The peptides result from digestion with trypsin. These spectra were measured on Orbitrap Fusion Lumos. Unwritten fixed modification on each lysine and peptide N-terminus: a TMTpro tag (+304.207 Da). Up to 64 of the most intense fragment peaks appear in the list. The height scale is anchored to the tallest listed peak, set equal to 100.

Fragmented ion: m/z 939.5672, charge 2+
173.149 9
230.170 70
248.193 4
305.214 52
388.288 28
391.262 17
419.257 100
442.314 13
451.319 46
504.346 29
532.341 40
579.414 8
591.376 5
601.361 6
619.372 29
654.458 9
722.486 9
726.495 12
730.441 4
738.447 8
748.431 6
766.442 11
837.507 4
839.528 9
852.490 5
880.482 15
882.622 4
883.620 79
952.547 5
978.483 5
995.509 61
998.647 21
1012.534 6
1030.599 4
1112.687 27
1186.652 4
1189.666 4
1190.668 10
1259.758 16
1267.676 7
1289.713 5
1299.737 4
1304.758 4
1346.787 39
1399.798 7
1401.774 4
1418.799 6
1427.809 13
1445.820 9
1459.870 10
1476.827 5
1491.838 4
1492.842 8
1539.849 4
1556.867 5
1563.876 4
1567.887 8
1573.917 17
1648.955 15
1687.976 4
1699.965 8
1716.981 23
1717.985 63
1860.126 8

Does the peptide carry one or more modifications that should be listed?
No modifications to list.

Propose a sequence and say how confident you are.
NISFNDKK (very strong)

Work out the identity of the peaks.
- 305.214: intact tag
- 391.262: a1
- 419.257: b1
- 451.319: y1
- 504.346: a2
- 532.341: b2
- 591.376: a3
- 601.361: b3-H2O
- 619.372: b3
- 730.441: y7^2+
- 738.447: a4
- 748.431: b4-H2O
- 766.442: b4
- 852.490: a5
- 880.482: b5
- 883.620: y2
- 978.483: b6-NH3
- 995.509: b6
- 998.647: y3
- 1112.687: y4
- 1259.758: y5
- 1346.787: y6
- 1427.809: b7
- 1459.870: y7

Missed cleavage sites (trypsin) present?
No cut occurred after K7, so the count is 1.